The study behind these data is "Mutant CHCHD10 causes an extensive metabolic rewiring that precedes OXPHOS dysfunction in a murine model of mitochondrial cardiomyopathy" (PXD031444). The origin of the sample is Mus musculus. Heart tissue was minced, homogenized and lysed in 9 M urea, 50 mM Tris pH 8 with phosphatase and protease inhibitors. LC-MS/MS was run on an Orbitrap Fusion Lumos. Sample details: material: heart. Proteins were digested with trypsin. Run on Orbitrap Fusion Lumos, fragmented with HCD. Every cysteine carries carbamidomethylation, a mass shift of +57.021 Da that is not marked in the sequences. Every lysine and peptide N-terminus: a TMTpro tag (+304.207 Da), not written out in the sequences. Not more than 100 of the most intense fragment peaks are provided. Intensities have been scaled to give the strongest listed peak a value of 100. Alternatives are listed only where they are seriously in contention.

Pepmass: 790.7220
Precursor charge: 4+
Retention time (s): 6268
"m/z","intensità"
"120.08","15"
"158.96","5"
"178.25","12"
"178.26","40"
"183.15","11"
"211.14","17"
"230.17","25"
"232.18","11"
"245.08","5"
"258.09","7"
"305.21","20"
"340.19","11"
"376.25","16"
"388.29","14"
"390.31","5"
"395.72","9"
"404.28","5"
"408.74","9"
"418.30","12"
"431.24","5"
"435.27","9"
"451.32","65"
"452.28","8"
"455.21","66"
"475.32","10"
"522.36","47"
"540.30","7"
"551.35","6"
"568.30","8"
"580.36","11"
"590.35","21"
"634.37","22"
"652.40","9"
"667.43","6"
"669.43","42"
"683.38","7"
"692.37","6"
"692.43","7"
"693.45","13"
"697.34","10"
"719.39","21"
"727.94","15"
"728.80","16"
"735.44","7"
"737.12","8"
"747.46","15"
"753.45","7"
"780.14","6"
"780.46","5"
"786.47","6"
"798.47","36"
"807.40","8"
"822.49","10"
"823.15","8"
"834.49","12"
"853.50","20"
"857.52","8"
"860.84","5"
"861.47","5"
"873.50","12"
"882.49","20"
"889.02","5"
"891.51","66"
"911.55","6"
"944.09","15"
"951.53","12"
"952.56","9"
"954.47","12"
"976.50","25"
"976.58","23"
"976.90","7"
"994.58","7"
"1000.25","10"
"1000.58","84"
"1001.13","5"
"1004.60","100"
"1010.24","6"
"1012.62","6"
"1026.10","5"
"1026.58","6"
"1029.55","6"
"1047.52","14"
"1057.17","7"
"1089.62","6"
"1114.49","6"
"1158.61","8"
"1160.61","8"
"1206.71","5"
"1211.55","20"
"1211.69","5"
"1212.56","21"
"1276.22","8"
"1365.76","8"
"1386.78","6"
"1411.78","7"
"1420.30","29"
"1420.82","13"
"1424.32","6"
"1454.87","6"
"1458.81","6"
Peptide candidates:
- AVDEAADALLKAKEELEK: secure
Mods: only the fixed ones
Formula: C116[13C]28H243N25[15N]8O43
Cleavages seen: 16 of 17
Protein: MICOS complex subunit Mic60 (Immt, Q8CAQ8)
Location: 286-303
Explained peaks:
  451.32 y1
  976.50 b7
  719.39 b4
  590.35 b3
  305.21 intact tag
  853.50 b11^2
  376.25 b1
  728.80 y11^3
  727.94 y7^2
  944.09 y8^2
  1047.52 b8
  693.45 y3
  951.53 y5
  580.36 y2
  822.49 y4
  475.32 b2
  737.12 b13^3
  823.15 b15^3
  1160.61 b9
  857.52 y15^3
  1057.17 y10^2
  692.43 y6^2
  786.47 parent-NH3^4
  667.43 y9^3
  780.14 b14^3
  1454.87 y7
  861.47 b6
  860.84 b16^3
  889.02 b12^2
Likely co-fragmented peptide: LSEISGIPLEDIEFAK/3 at m/z 790.46, with y2 522.36, b3 634.37, y3 669.43, b4 747.46, y4 798.47, b5 834.49, b6 891.51, y5 911.55, b7 1004.60, y6 1026.58, y9 1365.76, b11 1458.81